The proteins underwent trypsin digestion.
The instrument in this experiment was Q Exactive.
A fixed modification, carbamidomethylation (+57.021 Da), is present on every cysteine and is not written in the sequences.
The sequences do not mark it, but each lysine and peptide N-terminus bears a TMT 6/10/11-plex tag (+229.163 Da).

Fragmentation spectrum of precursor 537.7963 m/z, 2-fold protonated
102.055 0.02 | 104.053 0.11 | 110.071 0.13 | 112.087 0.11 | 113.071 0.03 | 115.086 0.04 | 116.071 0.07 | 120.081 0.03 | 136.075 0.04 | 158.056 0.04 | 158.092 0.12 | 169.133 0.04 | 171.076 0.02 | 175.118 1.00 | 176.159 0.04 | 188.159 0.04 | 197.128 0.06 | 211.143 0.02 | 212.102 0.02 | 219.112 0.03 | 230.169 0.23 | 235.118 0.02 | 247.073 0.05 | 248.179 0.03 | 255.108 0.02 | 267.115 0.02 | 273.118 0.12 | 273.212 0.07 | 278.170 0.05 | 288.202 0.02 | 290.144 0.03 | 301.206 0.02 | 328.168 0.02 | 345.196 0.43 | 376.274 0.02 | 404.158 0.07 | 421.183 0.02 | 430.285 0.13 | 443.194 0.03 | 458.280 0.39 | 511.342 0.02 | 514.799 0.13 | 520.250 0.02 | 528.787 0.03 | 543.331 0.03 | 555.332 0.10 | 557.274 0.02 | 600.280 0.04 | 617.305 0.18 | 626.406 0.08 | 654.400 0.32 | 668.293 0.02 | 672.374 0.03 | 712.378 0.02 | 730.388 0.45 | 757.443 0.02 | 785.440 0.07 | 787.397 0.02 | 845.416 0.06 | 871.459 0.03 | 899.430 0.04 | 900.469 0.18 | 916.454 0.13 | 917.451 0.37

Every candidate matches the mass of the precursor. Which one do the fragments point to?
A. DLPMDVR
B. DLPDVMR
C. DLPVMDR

DLPVMDR, listed as C.

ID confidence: secure
Ions assigned:
ion	m/z
y1	175.118
y2	290.144
y3	421.183
y4	520.250
y5	617.305
y6	730.388
b1	345.196
b2	458.280
b3	555.332
b4	654.400
b5	785.440
b6	900.469
y1-NH3	158.092
y2-NH3	273.118
y3-NH3	404.158
y5-NH3	600.280
y6-H2O	712.378
a2	430.285
a4	626.406
a5	757.443
p-H2O++	528.787
internal PV-CO	169.133
internal PV	197.128
internal LP	211.143
internal MD	247.073
internal PVM	328.168
internal PVMD	443.194
M immonium	104.053
R-NH3 immonium	112.087
whole tag	230.169